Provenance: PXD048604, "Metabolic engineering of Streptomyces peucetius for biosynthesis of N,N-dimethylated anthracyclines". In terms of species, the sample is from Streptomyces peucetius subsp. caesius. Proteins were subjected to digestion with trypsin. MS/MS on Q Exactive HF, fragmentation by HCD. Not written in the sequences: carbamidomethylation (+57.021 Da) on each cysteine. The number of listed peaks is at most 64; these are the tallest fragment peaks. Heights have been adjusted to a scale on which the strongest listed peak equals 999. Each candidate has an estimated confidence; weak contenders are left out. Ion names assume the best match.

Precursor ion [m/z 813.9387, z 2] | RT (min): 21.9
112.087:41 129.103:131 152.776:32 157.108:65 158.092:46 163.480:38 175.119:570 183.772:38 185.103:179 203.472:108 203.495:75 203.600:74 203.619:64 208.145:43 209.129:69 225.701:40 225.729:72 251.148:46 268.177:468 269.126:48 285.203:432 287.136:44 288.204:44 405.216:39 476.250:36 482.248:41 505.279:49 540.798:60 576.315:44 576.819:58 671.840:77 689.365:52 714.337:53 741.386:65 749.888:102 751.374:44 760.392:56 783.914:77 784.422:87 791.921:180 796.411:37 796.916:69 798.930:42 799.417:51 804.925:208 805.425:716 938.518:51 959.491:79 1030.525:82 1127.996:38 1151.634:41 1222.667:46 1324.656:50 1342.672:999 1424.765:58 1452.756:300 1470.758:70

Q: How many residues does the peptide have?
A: Peptide length = 17 residues.

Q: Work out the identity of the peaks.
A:
175.119: y1
405.216: y3
476.250: y4
689.365: y7
760.392: y8
959.491: y10
1030.525: y11
1342.672: y15
671.840: y15 2+
749.888: y16 2+
285.203: b2
938.518: b10
505.279: b11 2+
540.798: b12 2+
1151.634: b13
576.315: b13 2+
1222.667: b14
1452.756: b16
157.108: y1-H2O
158.092: y1-NH3
287.136: y2-NH3
1324.656: y15-H2O
741.386: y16-NH3 2+
268.177: b2-NH3
1424.765: a16
804.925: prec-H2O 2+
805.425: prec-NH3 2+
112.087: immonium R-NH3
576.819: b13 2+ 13C

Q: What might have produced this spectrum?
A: {"KRPGSAAAQAAAAATER": "almost certain, 99%"}

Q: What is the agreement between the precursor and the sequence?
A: The theoretical value, m/z 813.9372, yields a relative error of +1.9 ppm.

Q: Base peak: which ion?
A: m/z 1342.672 is assigned as y15, that is, the last 15 residues (PGSAAAQAAAAATER), charge 1+.